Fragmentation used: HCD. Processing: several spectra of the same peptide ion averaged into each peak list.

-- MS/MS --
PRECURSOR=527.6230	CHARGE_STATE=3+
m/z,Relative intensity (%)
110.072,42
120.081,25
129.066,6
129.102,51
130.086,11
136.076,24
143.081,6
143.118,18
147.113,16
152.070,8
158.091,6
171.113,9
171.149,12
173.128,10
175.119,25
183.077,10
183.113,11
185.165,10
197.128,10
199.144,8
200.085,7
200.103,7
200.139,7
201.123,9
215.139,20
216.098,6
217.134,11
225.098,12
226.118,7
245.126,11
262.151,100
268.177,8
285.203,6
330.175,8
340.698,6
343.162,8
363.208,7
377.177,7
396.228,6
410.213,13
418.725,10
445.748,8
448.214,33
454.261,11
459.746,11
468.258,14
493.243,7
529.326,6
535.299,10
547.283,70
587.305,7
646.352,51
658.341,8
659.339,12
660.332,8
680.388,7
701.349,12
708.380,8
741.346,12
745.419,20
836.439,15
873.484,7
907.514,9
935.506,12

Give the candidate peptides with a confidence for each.
#1 KRPFY[Oxidation]QVVVADSR: 99%

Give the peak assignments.
175.119 y1; 262.151 y2; 377.177 y3; 448.214 y4; 547.283 y5; 646.352 y6; 745.419 y7; 873.484 y8; 285.203 b2; 529.326 b4; 708.380 b5; 836.439 b6; 418.725 b6 2+; 935.506 b7; 468.258 b7 2+; 158.091 y1-NH3; 245.126 y2-NH3; 216.098 y4-NH3 2+; 268.177 b2-NH3; 410.213 b6-NH3 2+; 459.746 b7-NH3 2+; 680.388 a5; 907.514 a7; 143.118 internal VA-CO; 171.113 internal VA; 171.149 internal VV-CO; 199.144 internal VV; 120.081 immonium F; 136.076 immonium Y

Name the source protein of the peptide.
Small ribosomal subunit protein bS16 (rpsP, P0A7T3), residues 13 to 25.

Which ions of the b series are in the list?
b2, b4, b5, b6 and b7.

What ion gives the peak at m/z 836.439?
m/z: 836.439 | Ion: b6 | Description: the first 6 residues (KRPFYQ), charge 1+

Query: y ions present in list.
y1, y2, y3, y4, y5, y6, y7 and y8.